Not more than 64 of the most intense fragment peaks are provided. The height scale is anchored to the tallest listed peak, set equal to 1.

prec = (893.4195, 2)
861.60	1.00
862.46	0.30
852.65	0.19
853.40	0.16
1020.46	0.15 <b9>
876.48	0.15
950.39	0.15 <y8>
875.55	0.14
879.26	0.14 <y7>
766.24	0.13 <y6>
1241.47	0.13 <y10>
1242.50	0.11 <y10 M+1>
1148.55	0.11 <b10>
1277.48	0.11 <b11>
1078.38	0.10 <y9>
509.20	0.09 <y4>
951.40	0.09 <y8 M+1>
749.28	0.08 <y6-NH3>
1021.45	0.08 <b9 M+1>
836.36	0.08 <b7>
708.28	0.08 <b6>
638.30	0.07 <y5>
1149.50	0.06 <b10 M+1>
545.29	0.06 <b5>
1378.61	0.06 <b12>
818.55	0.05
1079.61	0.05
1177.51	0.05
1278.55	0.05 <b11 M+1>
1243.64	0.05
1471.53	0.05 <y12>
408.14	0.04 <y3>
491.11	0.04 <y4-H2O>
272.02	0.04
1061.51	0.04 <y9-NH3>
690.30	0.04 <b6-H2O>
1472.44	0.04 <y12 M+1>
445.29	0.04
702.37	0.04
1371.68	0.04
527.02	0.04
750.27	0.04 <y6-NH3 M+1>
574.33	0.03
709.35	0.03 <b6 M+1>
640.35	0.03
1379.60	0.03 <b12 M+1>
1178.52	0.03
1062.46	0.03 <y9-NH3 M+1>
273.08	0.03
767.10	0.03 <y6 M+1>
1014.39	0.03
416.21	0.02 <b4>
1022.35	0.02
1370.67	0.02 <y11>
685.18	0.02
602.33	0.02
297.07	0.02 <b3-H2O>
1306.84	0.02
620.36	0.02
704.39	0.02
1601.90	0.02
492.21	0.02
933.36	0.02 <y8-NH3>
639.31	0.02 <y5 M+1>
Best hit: GKETEYQALQETNM[Oxidation]K
Probability: 99%
Modifications: oxidation on M14
Calculated monoisotopic mass: 1784.8251 Da
Precursor error: -0.4 ppm
Matched intensity: 48%
Bond coverage: 10 of 14
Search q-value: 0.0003
Protein: Thyroid receptor-interacting protein 11 (TRIP11, Q15643)
Organism: Homo sapiens

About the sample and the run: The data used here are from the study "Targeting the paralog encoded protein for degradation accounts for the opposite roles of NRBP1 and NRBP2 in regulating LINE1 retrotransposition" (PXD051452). The sample under study is from Homo sapiens. The sample: strain: MCF-7; material: cells; extract: immunoprecipitate, in-gel trypsin digest. Digestion protease: trypsin. Fragment tolerance: 0.5 m/z.